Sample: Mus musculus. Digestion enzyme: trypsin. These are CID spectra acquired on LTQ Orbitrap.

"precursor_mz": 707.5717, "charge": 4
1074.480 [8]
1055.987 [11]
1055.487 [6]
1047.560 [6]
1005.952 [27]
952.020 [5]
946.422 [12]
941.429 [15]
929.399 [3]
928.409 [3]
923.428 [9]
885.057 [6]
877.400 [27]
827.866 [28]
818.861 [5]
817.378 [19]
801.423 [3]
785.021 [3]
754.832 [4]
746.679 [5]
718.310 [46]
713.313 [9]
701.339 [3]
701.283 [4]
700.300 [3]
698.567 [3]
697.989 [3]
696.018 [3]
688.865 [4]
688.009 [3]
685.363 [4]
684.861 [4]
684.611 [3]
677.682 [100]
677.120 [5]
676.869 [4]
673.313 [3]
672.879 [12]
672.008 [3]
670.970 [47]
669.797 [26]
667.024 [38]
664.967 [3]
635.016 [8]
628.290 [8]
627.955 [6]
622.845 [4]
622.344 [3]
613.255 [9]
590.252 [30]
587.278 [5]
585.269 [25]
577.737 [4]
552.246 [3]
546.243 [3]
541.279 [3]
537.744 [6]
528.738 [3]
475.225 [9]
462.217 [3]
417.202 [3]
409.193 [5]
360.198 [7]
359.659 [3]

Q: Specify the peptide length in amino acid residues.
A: 24 amino acid residues.

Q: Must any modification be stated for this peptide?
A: Yes, the peptide bears carbamidomethylation on C2 and deamidation on Q17.

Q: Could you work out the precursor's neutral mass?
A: It comes to 2826.258 Da, via (m/z − 1.00728) × 4.

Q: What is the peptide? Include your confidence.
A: HC(cam)AYEHDIQALSTQVQQ(deam)VQDDGQR
Confidence: 99%

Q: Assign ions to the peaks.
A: b17 3+ at 670.97, y6 at 718.31, y5 at 590.25, b14 2+ at 827.87, b17 2+ at 1005.95, b15 2+ at 877.40, b11 2+ at 669.80, b15 3+ at 585.27, y7 at 817.38, b16 2+ at 941.43, y8 at 946.42, b18 2+ 13C at 1055.99, b12 2+ at 713.31, y4 at 475.23, b10 2+ at 613.26, b16 3+ 13C at 628.29, y9 at 1074.48, y3 at 360.20, b18 2+ at 1055.49, y9 2+ at 537.74, b16 3+ at 627.96, b23 3+ at 885.06, b14-H2O 2+ at 818.86, y7 2+ at 409.19, y10 2+ at 587.28, b19 3+ at 746.68, b13-H2O 2+ at 754.83, y6-NH3 at 701.28, b9 2+ at 577.74, y8-NH3 at 929.40, y6-H2O at 700.30, b14 3+ at 552.25, y6 2+ at 359.66, y9-H2O 2+ at 528.74, b20 3+ at 785.02, y8-H2O at 928.41

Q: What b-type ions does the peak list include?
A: b9, b10, b11, b12, b14, b15, b16, b17, b18, b19, b20 and b23.

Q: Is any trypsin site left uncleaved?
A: Missed cleavages: none.